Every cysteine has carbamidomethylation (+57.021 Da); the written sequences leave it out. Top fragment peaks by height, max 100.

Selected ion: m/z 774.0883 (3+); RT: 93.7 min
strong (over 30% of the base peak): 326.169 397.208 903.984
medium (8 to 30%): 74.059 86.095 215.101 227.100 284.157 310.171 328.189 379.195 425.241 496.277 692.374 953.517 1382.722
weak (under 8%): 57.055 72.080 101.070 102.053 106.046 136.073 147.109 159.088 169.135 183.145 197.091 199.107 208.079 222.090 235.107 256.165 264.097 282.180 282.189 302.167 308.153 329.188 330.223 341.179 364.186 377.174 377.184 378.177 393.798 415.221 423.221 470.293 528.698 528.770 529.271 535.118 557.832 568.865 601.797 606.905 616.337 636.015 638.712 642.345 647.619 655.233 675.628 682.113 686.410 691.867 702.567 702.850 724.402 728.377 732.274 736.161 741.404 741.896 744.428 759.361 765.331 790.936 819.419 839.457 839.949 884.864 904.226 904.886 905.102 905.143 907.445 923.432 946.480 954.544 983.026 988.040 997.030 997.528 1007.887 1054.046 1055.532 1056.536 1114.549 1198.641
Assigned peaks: 72.080 -> immonium V; 74.059 -> y1 2+; 86.095 -> immonium L/I; 101.070 -> immonium Q; 197.091 -> b2-H2O; 199.107 -> int(PE-CO); 215.101 -> b2; 227.100 -> int(PE); 310.171 -> b3-H2O; 326.169 -> int(VPE); 328.189 -> b3; 397.208 -> b4-H2O; 415.221 -> b4; 425.241 -> int(VPEV); 496.277 -> b5-H2O; 691.867 -> y12 2+; 692.374 -> y12 2+ 13C; 741.404 -> y13 2+; 744.428 -> y6; 790.936 -> y14 2+; 839.457 -> b8; 903.984 -> y16 2+; 953.517 -> y17 2+; 988.040 -> y18-H2O 2+; 997.030 -> y18 2+; 997.528 -> y18 2+ 13C; 1198.641 -> y10; 1382.722 -> y12
ID: (+42.01)-ATLSVPEVVPSPLEDAEQLRK - high
PTMs: acetylation on the N-terminus
Calculated monoisotopic mass: 2319.2322 Da
Mass error: +4.7 ppm
Backbone bonds with an ion: 10 of 20
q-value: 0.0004

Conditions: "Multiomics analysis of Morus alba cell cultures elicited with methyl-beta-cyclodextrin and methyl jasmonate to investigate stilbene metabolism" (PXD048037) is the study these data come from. The sample was taken from Morus alba. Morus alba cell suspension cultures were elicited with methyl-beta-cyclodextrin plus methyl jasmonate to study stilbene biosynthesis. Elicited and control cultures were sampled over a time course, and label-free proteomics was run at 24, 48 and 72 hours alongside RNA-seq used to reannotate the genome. Proteolysis was carried out with trypsin. Data were collected with CID fragmentation on 6550 iFunnel Q-TOF LC/MS.